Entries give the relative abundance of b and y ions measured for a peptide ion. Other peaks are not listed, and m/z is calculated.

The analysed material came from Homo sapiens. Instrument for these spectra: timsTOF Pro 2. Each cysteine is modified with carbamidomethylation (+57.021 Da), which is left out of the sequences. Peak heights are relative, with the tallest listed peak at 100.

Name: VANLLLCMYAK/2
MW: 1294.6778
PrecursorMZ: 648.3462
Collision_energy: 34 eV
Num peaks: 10
285.156 19 b3
381.213 100 y3
398.240 43 b4
512.254 59 y4
672.284 55 y5
785.368 88 y6
898.453 43 y7
1011.537 17 y8
1125.579 71 y9
1196.617 24 y10

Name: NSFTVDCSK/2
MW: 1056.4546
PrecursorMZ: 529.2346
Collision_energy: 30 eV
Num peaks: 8
349.151 48 b3
394.175 93 y3
450.198 21 b4
509.202 94 y4
608.271 96 y5
709.319 61 y6
856.387 100 y7
943.419 22 y8

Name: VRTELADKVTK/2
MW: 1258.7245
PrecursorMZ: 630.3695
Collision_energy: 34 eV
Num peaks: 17
248.160 35 y2
256.177 11 b2
347.229 26 y3
357.224 4 b3
475.324 30 y4
486.267 37 b4
590.351 11 y5
599.351 41 b5
661.388 5 y6
670.388 39 b6
774.472 17 y7
785.415 100 b7
903.515 7 y8
913.510 71 b8
1004.562 10 y9
1012.579 36 b9
1113.626 4 b10

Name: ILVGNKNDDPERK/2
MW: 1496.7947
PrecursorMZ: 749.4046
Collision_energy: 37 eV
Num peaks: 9
227.175 32 b2
303.214 51 y2
529.309 100 y4
625.403 10 b6
644.336 80 y5
854.473 10 b8
969.500 28 b9
1001.501 10 y8
1271.634 29 y11

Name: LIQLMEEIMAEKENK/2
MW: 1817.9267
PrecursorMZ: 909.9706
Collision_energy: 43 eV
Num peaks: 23
227.175 34 b2
261.156 36 y2
355.234 100 b3
390.198 24 y3
468.318 83 b4
518.293 93 y4
599.359 15 b5
647.336 34 y5
718.373 47 y6
728.401 39 b6
849.413 74 y7
857.444 34 b7
962.498 39 y8
970.528 5 b8
1091.540 39 y9
1101.568 10 b9
1172.605 20 b10
1220.583 10 y10
1301.648 12 b11
1351.623 48 y11
1464.707 14 y12
1558.786 10 b13
1592.766 5 y13

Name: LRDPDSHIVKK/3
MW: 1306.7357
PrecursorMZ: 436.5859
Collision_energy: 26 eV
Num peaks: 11
312.713 100 y5²⁺
374.276 23 y3
385.219 39 b3
411.199 76 b7²⁺
467.741 84 b8²⁺
487.360 59 y4
517.275 72 b9²⁺
597.299 75 b5
684.331 39 b6
711.451 49 y6
821.390 15 b7

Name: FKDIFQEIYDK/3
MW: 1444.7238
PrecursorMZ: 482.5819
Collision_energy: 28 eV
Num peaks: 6
262.140 37 y2
326.179 100 b5²⁺
391.198 18 b3
425.203 37 y3
504.282 20 b4
667.330 19 y5

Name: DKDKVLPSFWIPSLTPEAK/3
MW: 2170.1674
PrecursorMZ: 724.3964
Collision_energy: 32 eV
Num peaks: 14
347.193 41 y3
444.245 38 y4
545.293 45 y5
608.822 100 b10²⁺
658.377 55 y6
665.364 98 b11²⁺
699.404 91 b6
745.409 86 y7
842.462 80 y8
864.472 62 b15²⁺
955.546 43 y9
1030.557 71 b9
1216.636 89 b10
1329.720 75 b11

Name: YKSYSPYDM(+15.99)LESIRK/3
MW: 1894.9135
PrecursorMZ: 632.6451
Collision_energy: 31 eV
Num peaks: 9
503.330 38 y4
629.293 55 b5
632.373 41 y5
634.321 70 y10²⁺
677.837 54 y11²⁺
745.457 17 y6
802.885 33 y13²⁺
1007.519 100 y8
1170.582 14 y9

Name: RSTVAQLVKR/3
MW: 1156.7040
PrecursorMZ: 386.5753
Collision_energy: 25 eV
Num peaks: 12
244.140 19 b2
303.214 71 y2
345.188 26 b3
402.282 41 y3
407.269 50 y7²⁺
444.257 20 b4
501.309 15 y9²⁺
515.294 21 b5
515.366 100 y4
643.352 33 b6
643.425 8 y5
714.462 26 y6

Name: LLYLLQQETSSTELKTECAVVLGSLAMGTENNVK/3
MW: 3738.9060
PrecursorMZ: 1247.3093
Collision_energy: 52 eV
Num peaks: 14
474.267 26 y4
610.801 29 y12²⁺
616.407 24 b5
744.465 23 b6
761.379 30 y7
892.419 54 y8
963.456 26 y9
1154.591 57 b20²⁺
1204.125 83 b21²⁺
1220.594 43 y12
1232.625 49 y23²⁺
1260.667 100 b22²⁺
1333.678 23 y13
1432.746 27 y14

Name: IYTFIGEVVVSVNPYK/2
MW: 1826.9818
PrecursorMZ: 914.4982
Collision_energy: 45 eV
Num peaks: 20
277.155 72 b2
310.176 47 y2
378.202 68 b3
407.229 40 y3
521.272 20 y4
525.271 100 b4
620.340 44 y5
638.355 21 b5
695.376 8 b6
707.372 54 y6
806.441 22 y7
824.419 17 b7
905.509 29 y8
923.487 9 b8
1004.578 39 y9
1133.620 43 y10
1190.642 64 y11
1303.726 11 y12
1450.794 9 y13
1551.842 8 y14

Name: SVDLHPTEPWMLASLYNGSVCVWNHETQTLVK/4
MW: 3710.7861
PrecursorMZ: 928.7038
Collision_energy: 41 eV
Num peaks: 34
359.265 31 y3
415.219 7 b4
460.313 15 y4
488.740 38 b9²⁺
552.278 51 b5
581.780 15 b10²⁺
588.372 15 y5
628.325 23 y10²⁺
647.300 64 b11²⁺
689.419 23 y6
703.842 53 b12²⁺
739.361 24 b13²⁺
757.875 44 y12²⁺
782.877 18 b14²⁺
807.409 36 y13²⁺
879.421 29 b8
879.436 32 y15²⁺
936.457 29 y16²⁺
955.521 26 y8
976.473 8 b9
1017.989 100 y17²⁺
1069.564 24 y9
1074.531 32 y18²⁺
1118.047 42 y19²⁺
1153.565 19 y20²⁺
1162.553 31 b10
1210.107 40 y21²⁺
1255.643 29 y10
1275.628 6 y22²⁺
1293.593 14 b11
1368.667 7 y23²⁺
1477.714 12 b13
1514.742 14 y12
1564.746 16 b14

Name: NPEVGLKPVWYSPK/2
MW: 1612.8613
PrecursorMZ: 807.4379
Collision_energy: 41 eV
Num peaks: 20
212.103 79 b2
244.166 30 y2
331.198 61 y3
341.146 100 b3
440.214 32 b4
494.261 74 y4
497.235 56 b5
610.320 40 b6
680.340 86 y5
738.414 70 b7
876.461 30 y7
934.536 95 b9
1004.556 94 y8
1117.641 51 y9
1120.615 94 b10
1174.662 83 y10
1273.730 14 y11
1283.678 39 b11
1370.710 16 b12
1402.773 13 y12